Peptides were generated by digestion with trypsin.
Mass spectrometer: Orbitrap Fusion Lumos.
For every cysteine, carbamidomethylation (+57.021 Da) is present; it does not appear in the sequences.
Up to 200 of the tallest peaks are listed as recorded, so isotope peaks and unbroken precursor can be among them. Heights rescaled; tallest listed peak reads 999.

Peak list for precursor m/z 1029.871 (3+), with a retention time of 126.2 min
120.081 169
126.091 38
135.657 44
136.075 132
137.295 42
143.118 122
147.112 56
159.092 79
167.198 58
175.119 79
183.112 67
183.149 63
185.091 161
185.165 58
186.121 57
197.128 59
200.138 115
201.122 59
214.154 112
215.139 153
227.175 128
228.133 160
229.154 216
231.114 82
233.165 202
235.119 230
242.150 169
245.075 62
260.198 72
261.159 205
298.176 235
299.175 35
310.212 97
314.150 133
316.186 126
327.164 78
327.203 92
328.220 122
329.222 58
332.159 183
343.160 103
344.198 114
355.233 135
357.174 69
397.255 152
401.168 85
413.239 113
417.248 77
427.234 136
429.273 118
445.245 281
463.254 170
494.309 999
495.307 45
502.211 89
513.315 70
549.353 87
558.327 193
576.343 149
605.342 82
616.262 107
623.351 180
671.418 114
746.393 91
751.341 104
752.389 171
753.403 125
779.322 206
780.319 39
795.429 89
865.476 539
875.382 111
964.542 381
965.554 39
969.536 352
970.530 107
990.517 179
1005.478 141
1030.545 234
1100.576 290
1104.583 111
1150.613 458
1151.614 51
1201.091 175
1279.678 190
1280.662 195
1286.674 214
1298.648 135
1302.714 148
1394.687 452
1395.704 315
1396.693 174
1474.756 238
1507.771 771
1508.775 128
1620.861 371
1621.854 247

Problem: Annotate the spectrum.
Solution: y1 (147.11) | y2 (260.20) | y3 (397.26) | y4 (494.31) | y5 (623.35) | y6 (752.39) | y7 (865.48) | y8 (964.54) | y9 (1150.61) | y10 (1279.68) | y11 (1394.69) | y12 (1507.77) | y13 (1620.86) | b2 (261.16) | b4 (463.25) | b5 (576.34) | y5-H2O (605.34) | b3-H2O (344.20) | b4-H2O (445.25) | b5-H2O (558.33) | b6-H2O (671.42) | b12-H2O (1286.67) | a2 (233.17) | internal PS (185.09) | internal TL-H2O (197.13) | internal TL (215.14) | internal LL (227.18) | internal PH (235.12) | internal DE (245.08) | internal LPS (298.18) | internal TLL-H2O (310.21) | internal TTL (316.19) | internal TLL (328.22) | internal PSSE (401.17) | internal TTLL (429.27) | internal PSSET (502.21) | immonium F (120.08) | immonium Y (136.08) | immonium W (159.09) | internal TLL iso1 (329.22) | y8 iso1 (965.55) | y9 iso1 (1151.61) | y12 iso1 (1508.78) | y13 iso1 (1621.85)

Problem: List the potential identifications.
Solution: {"IFTTLLPSSETNYLLDEWVLEEPHLK": "99%"}

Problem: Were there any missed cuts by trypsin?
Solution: None present.

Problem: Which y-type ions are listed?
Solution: y1, y2, y3, y4, y5, y6, y7, y8, y9, y10, y11, y12 and y13.

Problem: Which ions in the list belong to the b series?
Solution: b2, b4 and b5.